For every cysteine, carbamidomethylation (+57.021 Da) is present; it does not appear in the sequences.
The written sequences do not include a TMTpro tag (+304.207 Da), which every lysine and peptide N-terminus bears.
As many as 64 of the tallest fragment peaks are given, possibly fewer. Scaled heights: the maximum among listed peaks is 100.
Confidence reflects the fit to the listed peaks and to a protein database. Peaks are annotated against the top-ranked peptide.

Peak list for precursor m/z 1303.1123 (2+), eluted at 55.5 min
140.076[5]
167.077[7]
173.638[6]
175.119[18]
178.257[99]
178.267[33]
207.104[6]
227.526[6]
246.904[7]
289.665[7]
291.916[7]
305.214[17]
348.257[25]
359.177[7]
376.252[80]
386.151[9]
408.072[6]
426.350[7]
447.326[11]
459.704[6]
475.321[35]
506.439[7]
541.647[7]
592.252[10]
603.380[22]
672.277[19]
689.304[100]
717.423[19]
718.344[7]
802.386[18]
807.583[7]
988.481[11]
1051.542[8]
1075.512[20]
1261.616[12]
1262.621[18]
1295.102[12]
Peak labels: y1 (175.12), intact tag (305.21), a1 (348.26), b1 (376.25), int. PGCA (386.15), a2 (447.33), b2 (475.32), y5 (592.25), b3 (603.38), y6-NH3 (672.28), y6 (689.30), b4 (717.42), y7 (802.39), y9 (988.48), y10 (1075.51), y12 (1261.62), y12 iso1 (1262.62)
Putative peptide: AVQNSCGCYSVSSVLPGCAER (very high, 99%)
Modifications: only the fixed ones; Formula: C100[13C]7H174N30[15N]2O37S3; Error: +1.7 ppm; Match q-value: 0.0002; Precursor neutral mass: 2604.210 Da

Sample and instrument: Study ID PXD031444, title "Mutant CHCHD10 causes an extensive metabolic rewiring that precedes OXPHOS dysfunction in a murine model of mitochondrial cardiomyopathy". The sample originates from Mus musculus. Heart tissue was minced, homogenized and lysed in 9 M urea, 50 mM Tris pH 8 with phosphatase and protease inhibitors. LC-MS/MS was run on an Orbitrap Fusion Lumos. Experimental condition: material: heart. Digestion was done with trypsin. Peptides were fragmented with HCD and the spectra were recorded on Orbitrap Fusion Lumos.